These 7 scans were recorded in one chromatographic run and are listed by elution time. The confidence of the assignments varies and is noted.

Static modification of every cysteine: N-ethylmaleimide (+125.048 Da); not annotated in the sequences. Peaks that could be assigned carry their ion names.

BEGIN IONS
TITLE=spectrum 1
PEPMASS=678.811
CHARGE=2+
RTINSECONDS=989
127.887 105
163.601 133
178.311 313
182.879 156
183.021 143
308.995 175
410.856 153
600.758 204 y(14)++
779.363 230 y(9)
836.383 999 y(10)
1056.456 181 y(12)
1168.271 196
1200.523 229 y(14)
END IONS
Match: GVSGGYGGSSTAGGSR
Estimated confidence: 90%
Formula: C53H85N19O23 | Backbone bonds with an ion: 4 of 15 | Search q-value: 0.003 | Order not fixed by the main ion series: G1-V2, S3-G4, G5-Y6, G8-R16

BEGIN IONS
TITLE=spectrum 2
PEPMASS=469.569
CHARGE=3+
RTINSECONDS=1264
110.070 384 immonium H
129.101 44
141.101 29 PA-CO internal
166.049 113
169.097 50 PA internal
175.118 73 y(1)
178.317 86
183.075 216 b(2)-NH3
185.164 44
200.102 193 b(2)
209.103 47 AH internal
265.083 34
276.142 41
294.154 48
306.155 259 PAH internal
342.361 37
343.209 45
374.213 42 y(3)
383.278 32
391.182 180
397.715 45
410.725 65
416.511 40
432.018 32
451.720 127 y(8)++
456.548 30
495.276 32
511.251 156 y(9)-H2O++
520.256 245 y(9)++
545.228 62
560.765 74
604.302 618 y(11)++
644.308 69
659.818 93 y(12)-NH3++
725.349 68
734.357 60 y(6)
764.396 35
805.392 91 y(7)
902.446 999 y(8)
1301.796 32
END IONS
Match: AQPAHPASSWQAR
Estimated confidence: 98%
Formula: C61H91N21O18 | Backbone bonds with an ion: 7 of 12 | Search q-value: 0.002 | Order not fixed by the main ion series: A1-Q2, P3-A4, S8-W10, Q11-A12

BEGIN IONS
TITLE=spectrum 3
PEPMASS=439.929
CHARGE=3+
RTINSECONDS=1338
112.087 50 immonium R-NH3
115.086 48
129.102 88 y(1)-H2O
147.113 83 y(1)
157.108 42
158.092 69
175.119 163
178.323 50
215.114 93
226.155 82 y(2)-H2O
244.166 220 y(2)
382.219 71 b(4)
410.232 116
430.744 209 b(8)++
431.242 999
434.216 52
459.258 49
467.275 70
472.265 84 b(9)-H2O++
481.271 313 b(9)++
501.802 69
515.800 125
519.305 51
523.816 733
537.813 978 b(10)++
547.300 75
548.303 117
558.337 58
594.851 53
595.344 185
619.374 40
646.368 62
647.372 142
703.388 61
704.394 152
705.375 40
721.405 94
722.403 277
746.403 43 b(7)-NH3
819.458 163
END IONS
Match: GRAPRPQPTLPK
Estimated confidence: 90%
Formula: C58H100N20O15 | Backbone bonds with an ion: 5 of 11 | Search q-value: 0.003 | Order not fixed by the main ion series: G1-P4, R5-P8
Looks chimeric with: RYNIVGR (2+, m/z 439.25): y(1) = 175.119, b(3) = 434.216, b(4) = 547.300, y(5) = 558.337, b(5) = 646.368, b(6) = 703.388

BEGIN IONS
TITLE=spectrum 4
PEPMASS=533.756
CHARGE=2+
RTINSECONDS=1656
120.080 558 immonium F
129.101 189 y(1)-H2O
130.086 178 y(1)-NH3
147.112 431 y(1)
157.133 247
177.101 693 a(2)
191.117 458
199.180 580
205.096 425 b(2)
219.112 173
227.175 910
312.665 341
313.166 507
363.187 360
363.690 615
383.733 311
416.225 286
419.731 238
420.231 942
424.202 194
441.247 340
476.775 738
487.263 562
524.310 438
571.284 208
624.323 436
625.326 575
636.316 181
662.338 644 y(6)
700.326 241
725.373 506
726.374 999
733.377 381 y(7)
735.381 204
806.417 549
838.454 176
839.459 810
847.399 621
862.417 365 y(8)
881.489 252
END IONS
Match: GFEAPTSTEK
Estimated confidence: 85%
Formula: C46H71N11O18 | Backbone bonds with an ion: 4 of 9 | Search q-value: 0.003 | Order not fixed by the main ion series: G1-F2, P5-E9
Looks chimeric with: ALDHQAVAIK (2+, m/z 533.31): b(6) = 636.316, b(7) = 735.381, b(8) = 806.417, y(8) = 881.489

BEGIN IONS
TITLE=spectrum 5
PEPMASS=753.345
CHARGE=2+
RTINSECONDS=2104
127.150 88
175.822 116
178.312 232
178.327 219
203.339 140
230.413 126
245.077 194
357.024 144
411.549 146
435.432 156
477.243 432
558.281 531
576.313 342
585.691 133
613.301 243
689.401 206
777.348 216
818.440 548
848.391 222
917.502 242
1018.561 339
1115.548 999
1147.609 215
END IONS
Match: no confident match

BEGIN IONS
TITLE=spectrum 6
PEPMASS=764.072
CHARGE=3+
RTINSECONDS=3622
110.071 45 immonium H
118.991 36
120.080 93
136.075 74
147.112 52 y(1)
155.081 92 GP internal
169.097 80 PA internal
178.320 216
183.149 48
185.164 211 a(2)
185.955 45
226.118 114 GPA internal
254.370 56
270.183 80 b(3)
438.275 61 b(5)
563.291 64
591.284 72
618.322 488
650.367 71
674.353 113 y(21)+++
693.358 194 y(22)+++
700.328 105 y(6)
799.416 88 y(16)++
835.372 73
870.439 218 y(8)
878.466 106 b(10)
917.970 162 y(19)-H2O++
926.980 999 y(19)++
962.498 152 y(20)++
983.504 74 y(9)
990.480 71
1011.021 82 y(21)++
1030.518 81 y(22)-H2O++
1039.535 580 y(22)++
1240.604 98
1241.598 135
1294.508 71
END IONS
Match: VLGPAPSAGQTTGLGLGLATHDEK
Estimated confidence: 80%

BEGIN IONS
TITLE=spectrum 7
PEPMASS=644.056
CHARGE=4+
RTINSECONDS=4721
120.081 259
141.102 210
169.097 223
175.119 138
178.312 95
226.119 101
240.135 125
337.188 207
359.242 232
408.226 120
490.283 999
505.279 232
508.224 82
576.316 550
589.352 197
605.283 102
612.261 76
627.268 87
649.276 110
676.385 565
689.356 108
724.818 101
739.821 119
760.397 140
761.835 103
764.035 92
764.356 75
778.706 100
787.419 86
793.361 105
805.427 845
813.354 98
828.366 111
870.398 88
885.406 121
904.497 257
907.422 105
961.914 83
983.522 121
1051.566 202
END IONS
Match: unidentified

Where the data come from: Species listed for the study: Yarrowia lipolytica and Rhodotorula toruloides. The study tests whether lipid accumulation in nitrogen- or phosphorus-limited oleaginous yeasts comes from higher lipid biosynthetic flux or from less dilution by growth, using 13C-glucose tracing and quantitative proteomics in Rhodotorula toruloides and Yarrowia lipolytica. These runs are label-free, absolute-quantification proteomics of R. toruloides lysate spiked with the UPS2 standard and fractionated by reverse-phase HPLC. Experimental condition: strain: IFO0880; material: cells; method: label-free data-dependent acquisition, Orbitrap Fusion Lumos. Protease: trypsin. The technique used to fragment the peptides was HCD.